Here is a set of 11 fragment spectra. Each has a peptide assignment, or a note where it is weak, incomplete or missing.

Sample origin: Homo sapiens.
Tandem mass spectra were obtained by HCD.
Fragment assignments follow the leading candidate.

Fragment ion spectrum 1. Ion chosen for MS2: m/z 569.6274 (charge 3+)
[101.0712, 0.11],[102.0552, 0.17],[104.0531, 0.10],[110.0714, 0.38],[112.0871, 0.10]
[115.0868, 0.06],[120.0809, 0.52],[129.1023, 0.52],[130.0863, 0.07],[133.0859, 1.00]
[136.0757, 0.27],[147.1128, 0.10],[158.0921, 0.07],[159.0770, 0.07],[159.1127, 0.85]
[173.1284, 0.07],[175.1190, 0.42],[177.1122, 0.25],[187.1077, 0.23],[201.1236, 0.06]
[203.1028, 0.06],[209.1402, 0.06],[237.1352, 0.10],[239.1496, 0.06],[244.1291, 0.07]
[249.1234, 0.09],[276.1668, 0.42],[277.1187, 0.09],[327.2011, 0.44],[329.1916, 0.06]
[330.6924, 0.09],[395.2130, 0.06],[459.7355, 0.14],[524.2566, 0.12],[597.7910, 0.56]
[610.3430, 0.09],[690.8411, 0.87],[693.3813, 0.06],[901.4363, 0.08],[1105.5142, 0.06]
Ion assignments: 175.12 is y1 +R, 276.17 is y2 +T, 597.79 is y9^2+, 690.84 is y11^2+ +SV, 330.69 is b5^2+, 395.21 is b6^2+ +E, 459.74 is b7^2+ +E, 524.26 is b8^2+ +E, 158.09 is y1-NH3, 901.44 is b7-NH3, 102.06 is imm(E), 112.09 is imm(R-NH3), 120.08 is imm(F)
Possible sequences:
1) (ac)-RKSVFEEEVRETR, 0.90
Precursor mass error: -8.4 ppm
Bond coverage: 8 of 12
Order not fixed by the main ion series: R1-K2, S3-V4, V9-E11

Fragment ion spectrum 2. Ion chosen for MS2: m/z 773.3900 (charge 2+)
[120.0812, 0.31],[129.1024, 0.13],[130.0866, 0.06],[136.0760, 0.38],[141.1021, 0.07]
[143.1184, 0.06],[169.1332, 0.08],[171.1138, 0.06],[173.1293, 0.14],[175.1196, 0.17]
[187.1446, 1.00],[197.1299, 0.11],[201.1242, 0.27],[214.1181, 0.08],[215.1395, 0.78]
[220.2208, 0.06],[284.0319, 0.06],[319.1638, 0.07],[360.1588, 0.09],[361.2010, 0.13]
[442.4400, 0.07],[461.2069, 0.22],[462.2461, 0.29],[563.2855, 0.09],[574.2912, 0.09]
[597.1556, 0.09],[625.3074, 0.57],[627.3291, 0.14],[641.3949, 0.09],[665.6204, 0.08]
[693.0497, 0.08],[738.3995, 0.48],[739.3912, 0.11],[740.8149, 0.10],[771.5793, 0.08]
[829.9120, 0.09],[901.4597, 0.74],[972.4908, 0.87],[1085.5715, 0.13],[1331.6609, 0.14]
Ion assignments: 175.12 is y1 +R, 361.20 is y2 +W, 462.25 is y3 +T, 625.31 is y4 +Y, 738.40 is y5 +I, 901.46 is y6 +Y, 972.49 is y7 +A, 1085.57 is y8 +I, 1331.66 is y10 +MD, 215.14 is b2 +TL, 461.21 is b4 +MD, 574.29 is b5 +I, 197.13 is b2-H2O, 627.33 is b6-H2O, 187.14 is a2, 360.16 is internal LMD, 136.08 is imm(Y)
Possible sequences:
1) TLMDIAYIYTWR, 0.99
Precursor mass error: -2.8 ppm
Bond coverage: 9 of 11
Order not fixed by the main ion series: T1-L2, M3-D4

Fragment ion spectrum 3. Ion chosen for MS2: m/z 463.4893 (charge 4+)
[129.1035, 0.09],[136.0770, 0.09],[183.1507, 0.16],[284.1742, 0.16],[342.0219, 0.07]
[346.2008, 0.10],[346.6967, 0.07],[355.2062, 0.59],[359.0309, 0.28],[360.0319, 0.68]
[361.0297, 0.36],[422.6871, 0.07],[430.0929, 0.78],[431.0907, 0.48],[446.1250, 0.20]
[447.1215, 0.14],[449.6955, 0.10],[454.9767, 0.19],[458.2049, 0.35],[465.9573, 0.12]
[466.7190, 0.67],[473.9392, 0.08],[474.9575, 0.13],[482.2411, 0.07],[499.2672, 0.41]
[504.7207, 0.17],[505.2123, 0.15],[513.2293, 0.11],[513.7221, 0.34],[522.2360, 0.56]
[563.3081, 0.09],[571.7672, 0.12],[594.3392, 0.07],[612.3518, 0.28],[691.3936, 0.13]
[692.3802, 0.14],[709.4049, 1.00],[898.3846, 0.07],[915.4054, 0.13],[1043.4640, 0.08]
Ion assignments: 284.17 is y2 +HK, 499.27 is y4 +TN, 612.35 is y5 +L, 709.40 is y6 +P, 355.21 is y6^2+, 129.10 is y1-H2O, 482.24 is y4-NH3, 594.34 is y5-H2O, 691.39 is y6-H2O, 692.38 is y6-NH3, 346.20 is y6-H2O^2+, 346.70 is y6-NH3^2+, 136.08 is imm(Y)
Possible sequences:
1) (carb)-KKHYEDAQVPLTNHK, 0.90
Precursor mass error: -8.3 ppm
Bond coverage: 4 of 14
Order not fixed by the main ion series: K1-V9, T12-N13, H14-K15

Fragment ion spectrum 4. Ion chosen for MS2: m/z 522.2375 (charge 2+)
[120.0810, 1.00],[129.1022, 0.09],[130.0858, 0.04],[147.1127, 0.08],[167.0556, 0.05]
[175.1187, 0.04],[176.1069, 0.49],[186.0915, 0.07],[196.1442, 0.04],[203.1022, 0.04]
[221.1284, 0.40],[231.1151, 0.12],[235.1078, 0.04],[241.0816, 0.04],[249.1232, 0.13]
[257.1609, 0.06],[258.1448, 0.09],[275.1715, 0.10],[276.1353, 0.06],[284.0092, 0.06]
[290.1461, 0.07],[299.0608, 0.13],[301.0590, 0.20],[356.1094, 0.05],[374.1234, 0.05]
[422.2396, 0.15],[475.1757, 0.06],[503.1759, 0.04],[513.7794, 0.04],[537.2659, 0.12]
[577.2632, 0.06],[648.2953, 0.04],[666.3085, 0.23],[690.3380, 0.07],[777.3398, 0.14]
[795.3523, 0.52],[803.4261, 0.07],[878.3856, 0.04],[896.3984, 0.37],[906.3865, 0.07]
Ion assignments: 147.11 is y1 +K, 275.17 is y2 +Q, 422.24 is y3 +F, 537.27 is y4 +D, 666.31 is y5 +E, 795.35 is y6 +E, 896.40 is y7 +T, 249.12 is b2 +FT, 129.10 is y1-H2O, 130.09 is y1-NH3, 257.16 is y2-H2O, 258.14 is y2-NH3, 648.30 is y5-H2O, 777.34 is y6-H2O, 878.39 is y7-H2O, 231.12 is b2-H2O, 221.13 is a2, 276.14 is internal FQ, 120.08 is imm(F)
Possible sequences:
1) FTEEDFQK, 0.99
Precursor mass error: -0.3 ppm
Bond coverage: 7 of 7
Order not fixed by the main ion series: none

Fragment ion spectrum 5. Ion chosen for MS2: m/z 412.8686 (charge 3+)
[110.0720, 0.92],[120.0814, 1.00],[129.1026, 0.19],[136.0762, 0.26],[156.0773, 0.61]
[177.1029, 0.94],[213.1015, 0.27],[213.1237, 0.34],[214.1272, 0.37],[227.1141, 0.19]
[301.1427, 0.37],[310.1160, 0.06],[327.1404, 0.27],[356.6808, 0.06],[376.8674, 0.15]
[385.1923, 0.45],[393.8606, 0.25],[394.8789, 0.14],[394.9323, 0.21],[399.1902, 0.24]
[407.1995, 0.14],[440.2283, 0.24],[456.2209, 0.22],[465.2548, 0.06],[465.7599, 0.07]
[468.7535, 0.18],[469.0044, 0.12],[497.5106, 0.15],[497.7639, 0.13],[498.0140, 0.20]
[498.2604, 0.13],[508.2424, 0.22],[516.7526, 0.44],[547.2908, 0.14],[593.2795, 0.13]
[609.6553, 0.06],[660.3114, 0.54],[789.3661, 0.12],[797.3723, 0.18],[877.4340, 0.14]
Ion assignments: 156.08 is y1 +H, 213.10 is y2 +G, 327.14 is y3 +N, 440.23 is y4 +L, 789.37 is y7 +PDH, 516.75 is y9^2+ +SR, 393.86 is y10^3+ +F, 660.31 is b6, 797.37 is b7 +H, 399.19 is b7^2+, 310.12 is y3-NH3, 508.24 is y9-NH3^2+, 177.10 is a2, 456.22 is internal SRPD, 110.07 is imm(H), 120.08 is imm(F)
Possible sequences:
1) GFSRPDHLNGH, 0.99
Precursor mass error: +3.6 ppm
Bond coverage: 8 of 10
Order not fixed by the main ion series: S3-R4, P5-D6

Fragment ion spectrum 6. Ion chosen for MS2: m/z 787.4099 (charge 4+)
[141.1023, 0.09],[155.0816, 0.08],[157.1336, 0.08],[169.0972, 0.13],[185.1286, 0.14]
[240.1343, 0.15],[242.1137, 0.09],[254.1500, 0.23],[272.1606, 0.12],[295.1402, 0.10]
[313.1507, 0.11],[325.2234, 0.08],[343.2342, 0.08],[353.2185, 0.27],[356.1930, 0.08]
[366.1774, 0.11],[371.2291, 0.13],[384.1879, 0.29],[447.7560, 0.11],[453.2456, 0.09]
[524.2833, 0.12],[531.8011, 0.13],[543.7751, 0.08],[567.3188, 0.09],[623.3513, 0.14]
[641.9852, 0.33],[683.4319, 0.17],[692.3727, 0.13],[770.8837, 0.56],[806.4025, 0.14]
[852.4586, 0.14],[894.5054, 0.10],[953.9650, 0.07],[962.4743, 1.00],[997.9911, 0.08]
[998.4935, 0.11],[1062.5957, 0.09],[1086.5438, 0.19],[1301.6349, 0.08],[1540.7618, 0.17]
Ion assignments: 998.49 is y22^2+, 185.13 is b2 +LA, 272.16 is b3 +S, 371.23 is b4 +V, 894.51 is b11, 953.97 is y21-H2O^2+, 254.15 is b3-H2O, 353.22 is b4-H2O, 1062.60 is b13-H2O, 157.13 is a2, 343.23 is a4, 240.13 is internal AAP, 242.11 is internal PGS, 313.15 is internal APGS, 384.19 is internal PGSAA, 453.25 is internal PAGGAV
Possible sequences:
1) LASVPAGGAVAVSAAPGSAAPAAGSAPAAAEEKKDE, 0.60

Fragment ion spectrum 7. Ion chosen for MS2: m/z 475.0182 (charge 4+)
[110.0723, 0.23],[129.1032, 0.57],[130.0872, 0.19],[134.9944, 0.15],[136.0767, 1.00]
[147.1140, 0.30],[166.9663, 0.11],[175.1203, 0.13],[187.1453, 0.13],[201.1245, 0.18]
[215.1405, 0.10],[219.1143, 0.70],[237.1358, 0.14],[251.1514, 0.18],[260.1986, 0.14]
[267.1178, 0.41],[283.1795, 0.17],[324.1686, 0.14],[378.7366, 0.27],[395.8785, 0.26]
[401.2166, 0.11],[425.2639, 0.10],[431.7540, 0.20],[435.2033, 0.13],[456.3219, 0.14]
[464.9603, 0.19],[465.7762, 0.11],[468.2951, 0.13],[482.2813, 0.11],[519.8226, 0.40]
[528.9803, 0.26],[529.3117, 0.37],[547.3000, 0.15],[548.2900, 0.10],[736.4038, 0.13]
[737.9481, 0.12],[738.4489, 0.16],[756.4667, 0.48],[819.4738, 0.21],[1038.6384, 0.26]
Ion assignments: 147.11 is y1 +K, 756.47 is y7, 378.74 is y7^2+, 1038.64 is y10 +PGK, 519.82 is y10^2+, 737.95 is y14^2+, 129.10 is y1-H2O, 130.09 is y1-NH3, 738.45 is y7-H2O, 267.12 is a2, 187.15 is internal TL-CO, 215.14 is internal TL, 237.14 is internal VH, 251.15 is internal HL, 283.18 is internal PGK, 324.17 is internal SVH, 110.07 is imm(H), 136.08 is imm(Y)
Possible sequences:
1) YMQSVHLPGKPQTLAVK, 0.90
Precursor mass error: +7.7 ppm
Bond coverage: 4 of 16
Order not fixed by the main ion series: Y1-Q3, S4-L7, P8-K10, P11-V16

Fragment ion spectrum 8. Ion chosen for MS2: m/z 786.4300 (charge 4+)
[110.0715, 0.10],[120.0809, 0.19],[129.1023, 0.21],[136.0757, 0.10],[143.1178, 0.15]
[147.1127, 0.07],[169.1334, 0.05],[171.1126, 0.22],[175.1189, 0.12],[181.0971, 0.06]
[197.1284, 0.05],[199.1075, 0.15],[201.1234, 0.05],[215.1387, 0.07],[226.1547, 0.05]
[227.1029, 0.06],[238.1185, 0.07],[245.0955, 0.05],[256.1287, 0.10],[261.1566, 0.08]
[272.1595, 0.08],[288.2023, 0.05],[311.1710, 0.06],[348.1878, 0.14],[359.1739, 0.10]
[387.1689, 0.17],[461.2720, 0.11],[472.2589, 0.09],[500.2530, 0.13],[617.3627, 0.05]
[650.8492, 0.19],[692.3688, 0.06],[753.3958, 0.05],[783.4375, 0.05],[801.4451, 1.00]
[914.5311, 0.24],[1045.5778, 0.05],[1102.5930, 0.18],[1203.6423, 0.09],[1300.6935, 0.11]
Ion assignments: 147.11 is y1 +K, 261.16 is y3 +GG, 348.19 is y4 +S, 461.27 is y5 +L, 617.36 is y7 +GV, 801.45 is y9 +PS, 914.53 is y10 +L, 1045.58 is y11 +M, 1102.59 is y12 +G, 1203.64 is y13 +T, 1300.69 is y14 +P, 650.85 is y14^2+, 129.10 is y1-H2O, 272.16 is y6-NH3^2+, 783.44 is y9-H2O, 692.37 is y15-H2O^2+, 143.12 is internal GL-CO, 171.11 is internal GL, 181.10 is internal TP-H2O, 197.13 is internal LT-H2O, 199.11 is internal TP, 201.12 is internal LS, 215.14 is internal LT, 238.12 is internal PTG-H2O, 256.13 is internal PTG, 387.17 is internal PTGM, 500.25 is internal PTGML
Possible sequences:
1) SVLREESESVLTLKGLTPTGMLPSGVLSGGK, 0.90
Precursor mass error: -1.5 ppm
Bond coverage: 11 of 30
Order not fixed by the main ion series: S1-T17, P23-S24, G25-V26

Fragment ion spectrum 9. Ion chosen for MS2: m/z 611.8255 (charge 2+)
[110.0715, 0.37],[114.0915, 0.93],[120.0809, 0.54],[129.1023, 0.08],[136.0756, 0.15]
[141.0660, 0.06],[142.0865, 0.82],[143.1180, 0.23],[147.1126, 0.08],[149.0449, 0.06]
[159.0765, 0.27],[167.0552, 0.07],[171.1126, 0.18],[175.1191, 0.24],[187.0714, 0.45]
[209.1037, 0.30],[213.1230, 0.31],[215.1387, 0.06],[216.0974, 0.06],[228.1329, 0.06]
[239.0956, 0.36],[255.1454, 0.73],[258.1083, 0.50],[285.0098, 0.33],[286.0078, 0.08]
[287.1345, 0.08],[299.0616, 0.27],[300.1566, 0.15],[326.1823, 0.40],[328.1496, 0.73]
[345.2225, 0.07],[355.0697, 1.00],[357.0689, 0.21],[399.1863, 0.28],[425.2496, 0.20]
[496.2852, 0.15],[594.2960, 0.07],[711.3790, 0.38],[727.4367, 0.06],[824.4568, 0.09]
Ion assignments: 255.15 is y2 +HV, 326.18 is y3 +A, 425.25 is y4 +V, 496.29 is y5 +A, 711.38 is y7 +TN, 824.46 is y8 +L, 142.09 is b1 +(ac)-V, 213.12 is b2 +A, 328.15 is b3 +D, 399.19 is b4 +A, 114.09 is a1, 300.16 is a3, 143.12 is internal AV-CO, 159.08 is internal AD-CO, 171.11 is internal AV, 187.07 is internal AD, 209.10 is internal AH, 215.14 is internal LT, 216.10 is internal TN, 258.11 is internal ADA, 287.13 is internal TNA, 110.07 is imm(H)
Possible sequences:
1) (ac)-VADALTNAVAHV, 0.99
Precursor mass error: +0.9 ppm
Bond coverage: 9 of 11
Order not fixed by the main ion series: T6-N7, H11-V12

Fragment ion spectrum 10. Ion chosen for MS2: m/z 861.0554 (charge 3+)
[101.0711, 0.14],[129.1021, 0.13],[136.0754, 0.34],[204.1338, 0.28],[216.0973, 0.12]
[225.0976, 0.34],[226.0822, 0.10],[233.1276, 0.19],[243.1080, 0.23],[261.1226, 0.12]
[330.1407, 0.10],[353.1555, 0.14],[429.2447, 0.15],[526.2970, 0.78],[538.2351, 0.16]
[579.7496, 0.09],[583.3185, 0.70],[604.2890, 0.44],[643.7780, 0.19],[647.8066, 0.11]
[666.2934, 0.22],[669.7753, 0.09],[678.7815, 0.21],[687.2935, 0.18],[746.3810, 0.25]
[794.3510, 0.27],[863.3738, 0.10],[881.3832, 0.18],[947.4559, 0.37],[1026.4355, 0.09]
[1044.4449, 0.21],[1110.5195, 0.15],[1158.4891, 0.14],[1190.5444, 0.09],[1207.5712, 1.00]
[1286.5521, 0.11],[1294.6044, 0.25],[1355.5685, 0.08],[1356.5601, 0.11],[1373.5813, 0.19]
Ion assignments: 204.13 is y2 +GK, 429.24 is y4 +PQ, 526.30 is y5 +P, 583.32 is y6 +G, 746.38 is y7 +Y, 947.46 is y9 +SN, 1110.52 is y10 +Y, 1207.57 is y11 +P, 604.29 is y11^2+, 1294.60 is y12 +S, 647.81 is y12^2+, 225.10 is b2 +SH, 353.16 is b3 +Q, 538.24 is b5 +GQ, 666.29 is b6 +Q, 794.35 is b7 +Q, 881.38 is b8 +S, 1044.44 is b9 +Y, 1158.49 is b10 +N, 579.75 is b10^2+, 1286.55 is b11 +Q, 643.78 is b11^2+, 1373.58 is b12 +S, 687.29 is b12^2+, 129.10 is y1-H2O, 1190.54 is y11-NH3, 863.37 is b8-H2O, 1026.44 is b9-H2O, 1355.57 is b12-H2O, 1356.56 is b12-NH3, 678.78 is b12-NH3^2+, 216.10 is internal QS, 233.13 is internal PY-CO, 243.11 is internal NQ, 261.12 is internal PY, 330.14 is internal NQS, 101.07 is imm(Q), 136.08 is imm(Y)
Possible sequences:
1) SHQGQQQSYNQSPYSNYGPPQGK isolated at M+1, 0.90
Bond coverage: 17 of 22
Order not fixed by the main ion series: S1-H2, G4-Q5, S15-N16, P20-Q21, G22-K23

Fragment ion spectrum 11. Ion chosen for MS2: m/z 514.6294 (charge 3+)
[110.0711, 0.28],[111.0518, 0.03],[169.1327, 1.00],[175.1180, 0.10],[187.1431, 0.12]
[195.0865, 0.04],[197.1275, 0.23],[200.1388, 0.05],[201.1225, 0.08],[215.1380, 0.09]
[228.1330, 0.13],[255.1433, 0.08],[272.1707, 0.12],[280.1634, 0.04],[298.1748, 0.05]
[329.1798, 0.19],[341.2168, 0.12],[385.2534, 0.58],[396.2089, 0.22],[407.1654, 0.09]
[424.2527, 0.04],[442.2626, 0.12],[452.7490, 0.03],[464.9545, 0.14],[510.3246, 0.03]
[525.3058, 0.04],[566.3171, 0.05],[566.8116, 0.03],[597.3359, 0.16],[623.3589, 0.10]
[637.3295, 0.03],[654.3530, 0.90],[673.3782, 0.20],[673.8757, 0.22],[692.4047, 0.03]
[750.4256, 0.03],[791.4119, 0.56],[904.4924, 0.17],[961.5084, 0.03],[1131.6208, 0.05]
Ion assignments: 175.12 is y1 +R, 272.17 is y2 +P, 385.25 is y3 +L, 597.34 is y5 +PD, 654.35 is y6 +G, 791.41 is y7 +H, 396.21 is y7^2+, 904.49 is y8 +L, 452.75 is y8^2+, 1131.62 is y10 +NL, 566.32 is y10^2+, 673.38 is y12^2+ +TL, 197.13 is b2 +PV, 298.17 is b3 +T, 525.31 is b5 +LN, 255.14 is y2-NH3, 637.33 is y6-NH3, 280.16 is b3-H2O, 169.13 is a2, 187.14 is internal TL-CO, 195.09 is internal HG, 200.14 is internal LN-CO, 201.12 is internal VT, 215.14 is internal TL, 228.13 is internal LN, 329.18 is internal TLN, 341.22 is internal LNL, 407.17 is internal HGPD, 442.26 is internal TLNL, 110.07 is imm(H), 673.88 is y12^2+ 13C
Possible sequences:
1) PVTLNLLHGPDLPR, 0.99
Precursor mass error: -4.0 ppm
Bond coverage: 11 of 13
Order not fixed by the main ion series: P1-V2, P10-D11